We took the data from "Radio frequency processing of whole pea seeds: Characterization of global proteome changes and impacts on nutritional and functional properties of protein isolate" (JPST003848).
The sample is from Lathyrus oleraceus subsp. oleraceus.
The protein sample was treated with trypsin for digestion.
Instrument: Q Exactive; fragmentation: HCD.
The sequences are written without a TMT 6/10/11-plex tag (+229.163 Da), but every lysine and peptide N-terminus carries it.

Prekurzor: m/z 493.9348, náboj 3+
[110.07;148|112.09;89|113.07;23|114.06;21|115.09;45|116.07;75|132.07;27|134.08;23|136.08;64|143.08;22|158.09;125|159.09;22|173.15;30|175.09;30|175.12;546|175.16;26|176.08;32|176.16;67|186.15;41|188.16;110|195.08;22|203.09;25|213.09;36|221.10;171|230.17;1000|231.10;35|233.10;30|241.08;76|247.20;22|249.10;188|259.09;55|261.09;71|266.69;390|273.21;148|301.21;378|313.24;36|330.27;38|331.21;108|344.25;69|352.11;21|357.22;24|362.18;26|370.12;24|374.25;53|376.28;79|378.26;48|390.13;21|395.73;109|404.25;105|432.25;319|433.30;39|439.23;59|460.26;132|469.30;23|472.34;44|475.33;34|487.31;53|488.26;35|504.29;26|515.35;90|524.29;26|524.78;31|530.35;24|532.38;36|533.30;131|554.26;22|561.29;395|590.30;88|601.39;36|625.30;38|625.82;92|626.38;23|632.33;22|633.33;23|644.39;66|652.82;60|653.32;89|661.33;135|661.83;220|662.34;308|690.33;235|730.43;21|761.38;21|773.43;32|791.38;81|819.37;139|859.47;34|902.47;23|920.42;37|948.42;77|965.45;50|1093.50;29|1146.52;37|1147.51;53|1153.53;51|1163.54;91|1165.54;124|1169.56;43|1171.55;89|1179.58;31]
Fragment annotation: 175.12 is y1 +R | 532.38 is y2 +K | 266.69 is y2^2 | 331.21 is y3^2 +E | 395.73 is y4^2 +E | 460.26 is y5^2 +E | 524.78 is y6^2 +E | 1179.58 is y7 +M | 590.30 is y7^2 | 301.21 is b1 +A | 432.25 is b2 +M | 561.29 is b3 +E | 690.33 is b4 +E | 819.37 is b5 +E | 948.42 is b6 +E | 158.09 is y1-NH3 | 515.35 is y2-NH3 | 644.39 is y3-NH3 | 773.43 is y4-NH3 | 902.47 is y5-NH3 | 273.21 is a1 | 404.25 is a2 | 533.30 is a3 | 662.34 is a4 | 791.38 is a5 | 920.42 is a6 | 488.26 is precursor-NH3^3 | 231.10 is int EE-CO | 233.10 is int ME-CO | 241.08 is int EE-H2O | 259.09 is int EE | 261.09 is int ME | 390.13 is int MEE | 469.30 is int EK-H2O | 487.31 is int EK | 112.09 is immonium R-NH3 | 230.17 is intact tag
Peptide call: AMEEEEKR, secure, 99%
Modifications: only the fixed ones
Theoretical neutral mass: 1478.7805 Da
Precursor error: +1.4 ppm
Share of listed intensity explained: 63%
Backbone bonds with an ion: 7 of 7
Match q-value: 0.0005
Order not fixed by the main ion series: none